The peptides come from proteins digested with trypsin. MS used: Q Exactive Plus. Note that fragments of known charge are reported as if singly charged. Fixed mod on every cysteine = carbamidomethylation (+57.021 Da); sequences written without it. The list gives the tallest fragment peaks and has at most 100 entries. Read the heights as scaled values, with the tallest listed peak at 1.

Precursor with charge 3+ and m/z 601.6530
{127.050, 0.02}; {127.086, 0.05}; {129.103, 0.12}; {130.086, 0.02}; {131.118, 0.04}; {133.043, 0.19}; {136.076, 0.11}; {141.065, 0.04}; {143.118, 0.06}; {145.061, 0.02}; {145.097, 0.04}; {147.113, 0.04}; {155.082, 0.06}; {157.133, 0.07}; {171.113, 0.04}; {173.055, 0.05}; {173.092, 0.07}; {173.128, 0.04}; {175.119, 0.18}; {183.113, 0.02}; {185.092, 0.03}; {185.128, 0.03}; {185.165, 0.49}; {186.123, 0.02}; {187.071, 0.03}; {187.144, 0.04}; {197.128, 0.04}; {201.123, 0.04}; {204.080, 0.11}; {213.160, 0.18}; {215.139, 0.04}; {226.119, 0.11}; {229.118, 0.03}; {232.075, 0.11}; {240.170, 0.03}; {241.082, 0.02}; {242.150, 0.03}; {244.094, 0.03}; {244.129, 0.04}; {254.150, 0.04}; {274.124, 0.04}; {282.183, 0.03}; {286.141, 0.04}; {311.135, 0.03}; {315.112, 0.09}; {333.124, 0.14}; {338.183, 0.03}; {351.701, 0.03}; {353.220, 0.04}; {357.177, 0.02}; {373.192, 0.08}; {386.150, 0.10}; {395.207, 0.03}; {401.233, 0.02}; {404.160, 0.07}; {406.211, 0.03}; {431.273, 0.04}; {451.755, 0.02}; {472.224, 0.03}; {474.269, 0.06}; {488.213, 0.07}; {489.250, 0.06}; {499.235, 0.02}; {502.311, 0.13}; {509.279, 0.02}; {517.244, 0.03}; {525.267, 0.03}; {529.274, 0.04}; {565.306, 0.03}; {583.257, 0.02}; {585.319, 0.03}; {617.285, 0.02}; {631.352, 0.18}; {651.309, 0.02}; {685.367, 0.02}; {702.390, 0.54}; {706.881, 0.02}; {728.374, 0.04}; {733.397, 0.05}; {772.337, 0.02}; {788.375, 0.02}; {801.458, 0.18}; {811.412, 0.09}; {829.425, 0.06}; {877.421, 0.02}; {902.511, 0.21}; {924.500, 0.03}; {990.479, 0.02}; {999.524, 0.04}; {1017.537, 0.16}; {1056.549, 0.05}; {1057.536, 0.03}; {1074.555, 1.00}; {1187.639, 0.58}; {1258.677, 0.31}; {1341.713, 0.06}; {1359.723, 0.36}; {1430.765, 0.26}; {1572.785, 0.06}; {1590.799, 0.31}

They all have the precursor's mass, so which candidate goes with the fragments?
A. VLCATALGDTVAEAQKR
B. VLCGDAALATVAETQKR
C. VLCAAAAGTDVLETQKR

A: VLCATALGDTVAEAQKR.

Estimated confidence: secure, 99%
Fragment annotation:
133.04: imm. C(cam)
143.12: LG-CO internal
145.06: GD-CO internal
145.10: AT-CO internal
155.08: AT-H2O internal
157.13: AL-CO internal
171.11: LG internal
173.06: GD internal
173.09: AT internal
173.13: TV-CO internal
175.12: y1
183.11: TV-H2O internal
185.13: AL internal
185.17: a2
201.12: TV internal
204.08: CA-CO internal
213.16: b2
226.12: ATA-H2O internal
232.08: CA internal
242.15: ALG internal
244.13: ATA internal
274.12: LC internal
286.14: LGD internal
315.11: CAT-H2O internal
333.12: CAT internal
351.70: y6 2+
357.18: ALGD internal
373.19: b3
401.23: y7 2+
404.16: CATA internal
431.27: y3
451.76: y8 2+
502.31: y4
585.32: y11-H2O 2+
631.35: y5
685.37: y6-NH3
702.39: y6
706.88: y14-H2O 2+
801.46: y7
902.51: y8
999.52: y9-H2O
1017.54: y9
1056.55: y10-H2O
1057.54: y10-NH3
1074.56: y10
1187.64: y11
1258.68: y12
1341.71: y13-H2O
1359.72: y13
1430.77: y14
1572.79: y15-H2O
1590.80: y15